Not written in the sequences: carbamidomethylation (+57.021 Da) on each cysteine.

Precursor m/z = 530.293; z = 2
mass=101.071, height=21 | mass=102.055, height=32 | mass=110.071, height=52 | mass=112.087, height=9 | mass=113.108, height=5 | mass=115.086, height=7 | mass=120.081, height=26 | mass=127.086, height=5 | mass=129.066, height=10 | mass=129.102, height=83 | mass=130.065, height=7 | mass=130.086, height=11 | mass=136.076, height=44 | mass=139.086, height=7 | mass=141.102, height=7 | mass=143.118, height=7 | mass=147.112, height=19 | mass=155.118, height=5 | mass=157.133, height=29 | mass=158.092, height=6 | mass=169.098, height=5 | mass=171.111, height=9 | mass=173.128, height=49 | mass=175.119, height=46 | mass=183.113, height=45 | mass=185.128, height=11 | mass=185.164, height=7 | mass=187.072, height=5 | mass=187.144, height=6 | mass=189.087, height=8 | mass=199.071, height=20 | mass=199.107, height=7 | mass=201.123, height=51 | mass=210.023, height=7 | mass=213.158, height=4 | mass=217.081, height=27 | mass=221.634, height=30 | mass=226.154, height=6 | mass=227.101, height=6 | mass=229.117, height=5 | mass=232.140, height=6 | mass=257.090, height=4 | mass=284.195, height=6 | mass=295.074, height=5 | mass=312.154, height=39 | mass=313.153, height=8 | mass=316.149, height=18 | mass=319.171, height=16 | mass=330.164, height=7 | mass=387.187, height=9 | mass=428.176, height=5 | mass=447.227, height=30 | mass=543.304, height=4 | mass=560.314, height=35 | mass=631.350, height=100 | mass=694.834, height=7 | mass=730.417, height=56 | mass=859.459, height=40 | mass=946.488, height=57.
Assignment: ISEVALQSGR [very high, 99%]
Calculated monoisotopic mass: 1058.5720 Da
Backbone bonds with an ion: 9 of 9
From protein: Heme A synthase COX15 (COX15, Q7KZN9)
Location: 46-55
Protein's organism: Homo sapiens
Matched peaks:
y(1): 175.119
y(2): 232.140
y(3): 319.171
y(4): 447.227
y(5): 560.314
y(6): 631.350
y(7): 730.417
y(8): 859.459
y(9): 946.488
b(2): 201.123
b(3): 330.164
y(1)-NH3: 158.092
b(2)-H2O: 183.113
b(3)-H2O: 312.154
a(2): 173.128
internal-VA-CO: 143.118
internal-AL-CO: 157.133
internal-VA: 171.111
internal-AL: 185.128
internal-SE-CO: 189.087
internal-SE-H2O: 199.071
internal-SE: 217.081
internal-EV: 229.117
internal-VAL: 284.195
internal-SEV: 316.149
internal-SEVA: 387.187
immonium Q: 101.071
immonium E: 102.055
immonium R-NH3: 112.087

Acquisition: Taxon: Homo sapiens. Recorded for this sample: material: colon tissue; method: LC-MS/MS, Q Exactive HF. Fragment ions were generated by HCD.